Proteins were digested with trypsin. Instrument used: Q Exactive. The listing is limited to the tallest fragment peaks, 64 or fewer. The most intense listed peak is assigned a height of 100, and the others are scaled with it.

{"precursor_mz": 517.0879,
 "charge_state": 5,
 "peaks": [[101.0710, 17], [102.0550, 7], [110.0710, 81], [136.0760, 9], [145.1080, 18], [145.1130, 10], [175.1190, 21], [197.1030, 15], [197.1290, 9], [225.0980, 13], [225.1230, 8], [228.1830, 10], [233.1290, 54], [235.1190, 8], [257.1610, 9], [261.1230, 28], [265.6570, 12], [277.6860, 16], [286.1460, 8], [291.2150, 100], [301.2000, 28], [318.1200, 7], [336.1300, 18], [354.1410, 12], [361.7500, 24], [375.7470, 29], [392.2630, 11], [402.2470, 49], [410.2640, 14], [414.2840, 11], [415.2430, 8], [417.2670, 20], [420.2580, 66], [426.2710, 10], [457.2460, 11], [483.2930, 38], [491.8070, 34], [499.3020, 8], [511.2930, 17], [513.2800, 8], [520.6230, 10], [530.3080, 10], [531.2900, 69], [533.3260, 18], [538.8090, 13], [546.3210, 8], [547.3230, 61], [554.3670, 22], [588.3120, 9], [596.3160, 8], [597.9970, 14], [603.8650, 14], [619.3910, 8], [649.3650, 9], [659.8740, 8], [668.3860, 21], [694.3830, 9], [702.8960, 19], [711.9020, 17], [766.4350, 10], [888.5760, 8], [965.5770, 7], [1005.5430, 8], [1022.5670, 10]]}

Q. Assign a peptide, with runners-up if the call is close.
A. [iTRAQ4plex]-HK[iTRAQ4plex]PVTNQIESHPYLTQEK[iTRAQ4plex] (0.99)

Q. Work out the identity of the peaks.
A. 291.2150 [y1] | 110.0710 [imm(H)] | 531.2900 [y3-NH3] | 420.2580 [y2] | 547.3230 [b7++] | 233.1290 [internal PY-CO] | 402.2470 [y2-H2O] | 483.2930 [b6++] | 375.7470 [b4++] | 261.1230 [internal PY] | 554.3670 [b2] | 668.3860 [b9++] | 417.2670 [b5-H2O++] | 702.8960 [b10-H2O++] | 145.1080 [tag ion] | 336.1300 [internal ESH-H2O] | 711.9020 [b10++] | 101.0710 [imm(Q)] | 277.6860 [b2++] | 197.1030 [internal SH-CO] | 603.8650 [b8++] | 225.0980 [internal SH] | 538.8090 [b7-NH3++] | 354.1410 [internal ESH] | 265.6570 [y3-H2O++] | 530.3080 [y3-H2O] | 1022.5670 [y7] | 520.6230 [b11+++] | 426.2710 [b5++] | 649.3650 [y4] | 197.1290 [internal PV] | 136.0760 [imm(Y)] | 235.1190 [internal HP] | 659.8740 [b9-NH3++] | 1005.5430 [y7-NH3] | 965.5770 [b6] | 102.0550 [imm(E)]

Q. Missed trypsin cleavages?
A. There are none.

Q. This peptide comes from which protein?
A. Aldo-keto reductase family 1 member B7 (Akr1b7, P21300), residues 178 to 195.

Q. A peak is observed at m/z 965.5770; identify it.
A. m/z 965.5770 is b6: the first 6 residues (HKPVTN), charge 1+.